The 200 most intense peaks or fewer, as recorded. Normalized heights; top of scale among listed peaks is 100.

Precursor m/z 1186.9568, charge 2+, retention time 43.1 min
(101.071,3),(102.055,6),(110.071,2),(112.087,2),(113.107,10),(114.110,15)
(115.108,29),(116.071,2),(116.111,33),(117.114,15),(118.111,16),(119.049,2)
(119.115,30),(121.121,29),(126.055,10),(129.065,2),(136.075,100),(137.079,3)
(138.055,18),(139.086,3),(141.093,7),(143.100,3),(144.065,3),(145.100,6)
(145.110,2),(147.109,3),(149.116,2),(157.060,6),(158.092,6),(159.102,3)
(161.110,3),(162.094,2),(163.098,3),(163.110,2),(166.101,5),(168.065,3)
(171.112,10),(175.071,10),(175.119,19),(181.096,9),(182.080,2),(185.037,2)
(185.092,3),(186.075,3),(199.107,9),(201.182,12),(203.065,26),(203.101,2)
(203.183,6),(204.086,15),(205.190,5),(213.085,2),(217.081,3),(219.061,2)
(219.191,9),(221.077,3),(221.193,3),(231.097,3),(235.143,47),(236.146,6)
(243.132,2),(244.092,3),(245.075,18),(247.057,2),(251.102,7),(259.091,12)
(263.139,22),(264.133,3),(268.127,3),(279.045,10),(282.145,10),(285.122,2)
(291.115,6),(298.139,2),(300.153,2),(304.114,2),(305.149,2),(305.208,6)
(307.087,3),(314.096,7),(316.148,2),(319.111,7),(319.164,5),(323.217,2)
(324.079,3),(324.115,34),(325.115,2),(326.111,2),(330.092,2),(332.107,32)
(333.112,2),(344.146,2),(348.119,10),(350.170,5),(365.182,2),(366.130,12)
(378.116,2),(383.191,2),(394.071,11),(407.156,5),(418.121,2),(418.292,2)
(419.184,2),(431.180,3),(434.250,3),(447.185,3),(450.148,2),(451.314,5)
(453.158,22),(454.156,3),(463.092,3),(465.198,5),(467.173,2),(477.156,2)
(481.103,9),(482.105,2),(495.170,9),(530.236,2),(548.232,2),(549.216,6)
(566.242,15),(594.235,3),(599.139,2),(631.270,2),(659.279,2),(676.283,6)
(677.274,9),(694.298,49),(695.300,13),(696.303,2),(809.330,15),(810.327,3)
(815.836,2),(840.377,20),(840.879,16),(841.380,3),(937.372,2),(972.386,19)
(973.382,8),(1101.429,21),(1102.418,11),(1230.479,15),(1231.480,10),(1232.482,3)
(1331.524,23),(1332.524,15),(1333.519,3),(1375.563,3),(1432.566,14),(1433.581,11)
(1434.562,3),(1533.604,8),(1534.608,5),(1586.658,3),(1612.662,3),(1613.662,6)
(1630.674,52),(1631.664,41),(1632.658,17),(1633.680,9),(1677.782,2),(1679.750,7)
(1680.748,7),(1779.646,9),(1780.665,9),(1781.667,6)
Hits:
  VYSDEC[+45.9877]PTTTEEYDQIEC[+45.9877]R 0.99
Modifications: methylthio (MMTS) blocking on C6 and methylthio (MMTS) blocking on C18
Precursor error: +1.6 ppm
Intensity explained: 77%
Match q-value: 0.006
Observed mass: 2371.899 Da
Stretches of unproven order: V1-Y2
Peak annotations: y1 at 175.119; y2 at 324.115; y3 at 453.158; y4 at 566.242; y5 at 694.298; y6 at 809.330; y7 at 972.386; y8 at 1101.429; y9 at 1230.479; y10 at 1331.524; y11 at 1432.566; y12 at 1533.604; y13 at 1630.674; y13++ at 815.836; y14 at 1779.646; b2 at 263.139; b3 at 350.170; b4 at 465.198; b5 at 594.235; y1-NH3 at 158.092; y2-NH3 at 307.087; y4-H2O at 548.232; y4-NH3 at 549.216; y5-H2O at 676.283; y5-NH3 at 677.274; y13-H2O at 1612.662; y13-NH3 at 1613.662; b4-H2O at 447.185; a2 at 235.143; int PT-CO at 171.112; int SD-CO at 175.071; int PT-H2O at 181.096; int TT-H2O at 185.092; int PT at 199.107; int SD at 203.065; int TT at 203.101; int TE-H2O at 213.085; int DE-CO at 217.081; int C[+45.9877]P-CO at 219.061; int TE at 231.097; int IE at 243.132; int DQ at 244.092; int DE at 245.075; int C[+45.9877]P at 247.057; int YS at 251.102; int EE at 259.091; int EC[+45.9877] at 279.045; int PTT-H2O at 282.145; int PTT at 300.153; int SDE-H2O at 314.096; int SDE at 332.107; int YSD-H2O at 348.119; int YSD at 366.130; int DEC[+45.9877] at 394.071; int YDQ at 407.156; int SDEC[+45.9877] at 481.103; int YSDE at 495.170; imm Q at 101.071; imm E at 102.055; imm R-NH3 at 112.087; imm Y at 136.075; reporter at 113.107; reporter at 114.110; reporter at 115.108; reporter at 116.111; reporter at 117.114; reporter at 118.111; reporter at 119.115; reporter at 121.121; imm Y M+1 at 137.079; a2 M+1 at 236.146; y2 M+1 at 325.115; int SDE M+1 at 333.112; int SDEC[+45.9877] M+1 at 482.105; y5 M+1 at 695.300; y5 M+2 at 696.303; y6 M+1 at 810.327; y7 M+1 at 973.382; y9 M+1 at 1231.480; y9 M+2 at 1232.482; y10 M+1 at 1332.524; y10 M+2 at 1333.519; y11 M+1 at 1433.581; y12 M+1 at 1534.608; y13 M+1 at 1631.664; y13 M+2 at 1632.658

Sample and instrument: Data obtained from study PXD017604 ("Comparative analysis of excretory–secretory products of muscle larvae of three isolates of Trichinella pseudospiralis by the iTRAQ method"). The analysed material came from Trichinella pseudospiralis. Recorded for this sample: material: excretory-secretory products of muscle larvae; time: muscle larva stage; isolates mixed: USA, Australia, Russia (2 channels each). The protease used was trypsin. The mass spectrometer used for acquisition was Q Exactive.